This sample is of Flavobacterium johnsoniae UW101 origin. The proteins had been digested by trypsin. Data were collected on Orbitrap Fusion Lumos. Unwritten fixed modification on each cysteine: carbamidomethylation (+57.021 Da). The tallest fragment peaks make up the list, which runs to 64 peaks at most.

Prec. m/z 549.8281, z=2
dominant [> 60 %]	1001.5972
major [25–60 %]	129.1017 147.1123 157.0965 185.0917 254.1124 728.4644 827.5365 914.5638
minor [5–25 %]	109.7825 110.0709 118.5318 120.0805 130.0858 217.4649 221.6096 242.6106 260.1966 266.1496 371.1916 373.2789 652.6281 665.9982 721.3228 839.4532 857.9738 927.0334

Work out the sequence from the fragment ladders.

The precursor ion (m/z 549.8281, charge 2+) has a neutral mass of 1097.642 Da.

y series read C-terminus first; origin at water plus a proton (19.018):
y1 147.1123: +128.0945 = K
y2 260.1966: +113.0843 = L/I
y3 373.2789: +113.0823 = L/I
y? 728.4644: +355.1855 = a gap (residues unknown)
y? 827.5365: +99.0721 = V
y? 914.5638: +87.0273 = S
y? 1001.5972: +87.0334 = S
From the end of the y ladder to the whole peptide (MH+): 97.05 = P

b ladder from the N-terminus, baseline proton = 1.007:
b2 185.0917: +184.0844 = a gap that may be P + S (this step gives no order)
b4 371.1916: +186.0999 = a gap that may be S + V (this step gives no order)
b? 839.4532: +468.2616 = a gap (residues unknown)
From the final b ion to the full peptide (MH+, water subtracted): 241.19 = a gap that may be K + L/I (this step gives no order)

From these steps alone: PSSV[355.1855 Da]LLK. I and L are not distinguished.

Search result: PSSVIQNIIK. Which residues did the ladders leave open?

355.1855: IQN, 355.186 by calculation
The peptide's calculated mass is 1097.644 Da.

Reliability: confident
Fragment annotation: 129.1017 = y1-18, 130.0858 = y1-17, 147.1123 = y1, 157.0965 = a2, 185.0917 = b2, 254.1124 = b3-18, 260.1966 = y2, 371.1916 = b4, 373.2789 = y3, 728.4644 = y6, 827.5365 = y7, 839.4532 = b8, 914.5638 = y8, 1001.5972 = y9